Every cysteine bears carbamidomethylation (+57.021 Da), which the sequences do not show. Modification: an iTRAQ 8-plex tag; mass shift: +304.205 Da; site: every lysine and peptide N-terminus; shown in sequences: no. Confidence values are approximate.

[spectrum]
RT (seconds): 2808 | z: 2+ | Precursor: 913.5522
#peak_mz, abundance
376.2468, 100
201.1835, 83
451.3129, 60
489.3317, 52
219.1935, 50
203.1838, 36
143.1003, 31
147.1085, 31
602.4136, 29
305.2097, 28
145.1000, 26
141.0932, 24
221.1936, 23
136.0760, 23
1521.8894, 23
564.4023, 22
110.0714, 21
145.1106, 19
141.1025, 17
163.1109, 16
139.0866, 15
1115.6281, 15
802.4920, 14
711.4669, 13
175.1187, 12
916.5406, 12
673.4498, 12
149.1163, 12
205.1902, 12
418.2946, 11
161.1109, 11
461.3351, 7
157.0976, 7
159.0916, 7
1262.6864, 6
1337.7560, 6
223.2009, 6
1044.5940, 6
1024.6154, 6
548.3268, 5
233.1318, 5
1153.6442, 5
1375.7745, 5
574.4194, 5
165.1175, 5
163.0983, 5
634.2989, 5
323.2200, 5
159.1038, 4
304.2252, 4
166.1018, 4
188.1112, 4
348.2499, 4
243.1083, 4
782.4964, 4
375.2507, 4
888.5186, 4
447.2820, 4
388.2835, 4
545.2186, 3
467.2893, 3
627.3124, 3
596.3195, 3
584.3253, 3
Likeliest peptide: ALLAENQAFLK, 99%
Molecular formula: C70[13C]14H140N20[15N]2O22
Precursor mass error: -1.3 ppm
Matched intensity: 41%
Cleavages seen: 10 of 10
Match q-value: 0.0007
From protein: Uncharacterized protein (PCOR1329_LOCUS60932, A0ABN9VT98)
Location: 370-380
Explained peaks:
305.21,intact tag
348.25,a(1)
376.25,b(1)
451.31,y(1)
461.34,a(2)
489.33,b(2)
564.40,y(2)
574.42,a(3)
602.41,b(3)
673.45,b(4)
711.47,y(3)
782.50,y(4)
802.49,b(5)
916.54,b(6)
1024.62,y(6)
1044.59,b(7)
1115.63,b(8)
1153.64,y(7)
1262.69,b(9)
1337.76,y(9)
1375.77,b(10)

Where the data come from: Taxonomy: Prorocentrum donghaiense. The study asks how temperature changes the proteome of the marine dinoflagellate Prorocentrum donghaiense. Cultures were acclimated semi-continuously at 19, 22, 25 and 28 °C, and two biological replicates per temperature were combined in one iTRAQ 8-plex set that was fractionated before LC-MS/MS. Cleaved with trypsin. Instrument = Q Exactive; fragmentation = HCD.